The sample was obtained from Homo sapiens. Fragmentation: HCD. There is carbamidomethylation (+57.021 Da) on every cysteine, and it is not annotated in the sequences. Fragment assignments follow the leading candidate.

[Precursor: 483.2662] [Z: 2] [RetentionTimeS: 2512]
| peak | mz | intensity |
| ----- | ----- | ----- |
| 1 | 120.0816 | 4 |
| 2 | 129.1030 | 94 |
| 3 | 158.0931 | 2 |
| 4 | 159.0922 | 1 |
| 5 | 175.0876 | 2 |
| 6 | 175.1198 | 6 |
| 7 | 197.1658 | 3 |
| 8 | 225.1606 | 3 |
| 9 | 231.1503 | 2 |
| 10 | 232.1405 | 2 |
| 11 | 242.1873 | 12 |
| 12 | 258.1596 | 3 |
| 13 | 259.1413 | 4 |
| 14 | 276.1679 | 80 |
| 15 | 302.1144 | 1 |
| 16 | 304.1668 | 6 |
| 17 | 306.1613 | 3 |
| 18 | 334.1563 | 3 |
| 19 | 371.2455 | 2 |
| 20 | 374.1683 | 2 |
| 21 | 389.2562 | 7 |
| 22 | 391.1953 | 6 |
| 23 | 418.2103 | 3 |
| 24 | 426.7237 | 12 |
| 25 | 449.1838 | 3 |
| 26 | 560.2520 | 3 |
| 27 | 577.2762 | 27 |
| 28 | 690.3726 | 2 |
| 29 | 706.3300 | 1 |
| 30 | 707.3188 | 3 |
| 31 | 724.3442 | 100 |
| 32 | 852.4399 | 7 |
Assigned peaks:
| m/z | ion |
|---|---|
| 120.0816 | immonium F |
| 158.0931 | y1-NH3 |
| 159.0922 | immonium W |
| 175.1198 | y1 |
| 225.1606 | b2-NH3 |
| 242.1873 | b2 |
| 258.1596 | y2-H2O |
| 259.1413 | y2-NH3 |
| 276.1679 | y2 |
| 302.1144 | int. WD |
| 306.1613 | int. FW-CO |
| 334.1563 | int. FW |
| 371.2455 | b3-H2O |
| 374.1683 | y3-NH3 |
| 389.2562 | b3 |
| 391.1953 | y3 |
| 418.2103 | y6-NH3^2+ |
| 426.7237 | y6^2+ |
| 449.1838 | int. FWD |
| 560.2520 | y4-NH3 |
| 577.2762 | y4 |
| 706.3300 | y5-H2O |
| 707.3188 | y5-NH3 |
| 724.3442 | y5 |
| 852.4399 | y6 |
Proposed sequence: LKFWDTR
Certainty: secure, 99%
Competing matches: none
Mods: none; Calculated mass: 964.5131 Da; Share of listed intensity explained: 73%; Bonds covered: 6 of 6; Species: Homo sapiens; Observed mass: 964.518 Da; Order not shown by the fragments: none